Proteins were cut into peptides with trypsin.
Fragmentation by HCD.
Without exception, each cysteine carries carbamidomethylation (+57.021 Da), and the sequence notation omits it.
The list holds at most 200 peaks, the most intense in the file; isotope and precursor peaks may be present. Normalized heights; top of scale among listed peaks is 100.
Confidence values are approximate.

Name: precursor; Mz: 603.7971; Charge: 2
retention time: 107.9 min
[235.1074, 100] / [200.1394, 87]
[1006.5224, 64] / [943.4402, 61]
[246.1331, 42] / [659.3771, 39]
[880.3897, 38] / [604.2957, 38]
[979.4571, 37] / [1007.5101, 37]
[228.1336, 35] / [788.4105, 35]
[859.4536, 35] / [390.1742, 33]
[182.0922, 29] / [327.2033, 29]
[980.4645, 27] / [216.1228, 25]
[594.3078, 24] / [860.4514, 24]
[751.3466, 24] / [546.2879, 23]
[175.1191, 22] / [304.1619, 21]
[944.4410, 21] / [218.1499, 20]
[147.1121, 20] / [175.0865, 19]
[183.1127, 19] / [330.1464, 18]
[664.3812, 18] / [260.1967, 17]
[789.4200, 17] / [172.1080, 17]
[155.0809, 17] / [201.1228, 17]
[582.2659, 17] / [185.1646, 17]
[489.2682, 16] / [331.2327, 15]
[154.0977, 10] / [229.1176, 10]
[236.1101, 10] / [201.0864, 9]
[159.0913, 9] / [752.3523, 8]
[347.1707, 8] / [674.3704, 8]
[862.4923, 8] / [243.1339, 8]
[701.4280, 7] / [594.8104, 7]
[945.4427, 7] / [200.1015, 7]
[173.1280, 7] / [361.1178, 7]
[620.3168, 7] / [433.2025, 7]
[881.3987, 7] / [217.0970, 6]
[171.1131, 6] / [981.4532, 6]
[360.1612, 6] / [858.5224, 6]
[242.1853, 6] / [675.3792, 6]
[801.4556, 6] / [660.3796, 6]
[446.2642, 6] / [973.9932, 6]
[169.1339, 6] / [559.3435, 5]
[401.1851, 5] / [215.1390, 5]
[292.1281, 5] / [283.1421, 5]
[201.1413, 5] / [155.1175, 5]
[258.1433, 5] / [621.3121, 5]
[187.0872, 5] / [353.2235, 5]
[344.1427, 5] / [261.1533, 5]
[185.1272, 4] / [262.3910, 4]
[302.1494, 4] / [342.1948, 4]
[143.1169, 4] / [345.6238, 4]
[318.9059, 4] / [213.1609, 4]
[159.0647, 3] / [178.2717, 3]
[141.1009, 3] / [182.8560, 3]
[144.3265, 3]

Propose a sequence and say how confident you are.
1) NLVEMMGGDIK: near certain

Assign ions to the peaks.
147.1121 [y1], 200.1394 [a2], 201.1413 [a2 isotope], 228.1336 [b2], 242.1853 [y2-H2O], 260.1967 [y2], 302.1494 [y6-NH3++], 327.2033 [b3], 360.1612 [int VEM], 361.1178 [int MGGD], 489.2682 [y5], 620.3168 [y6], 751.3466 [y7], 752.3523 [y7 isotope], 880.3897 [y8], 881.3987 [y8 isotope], 979.4571 [y9], 980.4645 [y9 isotope]
Probably co-isolated: QAFAELLEER (2+), giving 175.1191 [y1], 200.1015 [b2], 304.1619 [y2], 347.1707 [b3], 433.2025 [y3], 546.2879 [y4], 788.4105 [y6], 859.4536 [y7], 1006.5224 [y8]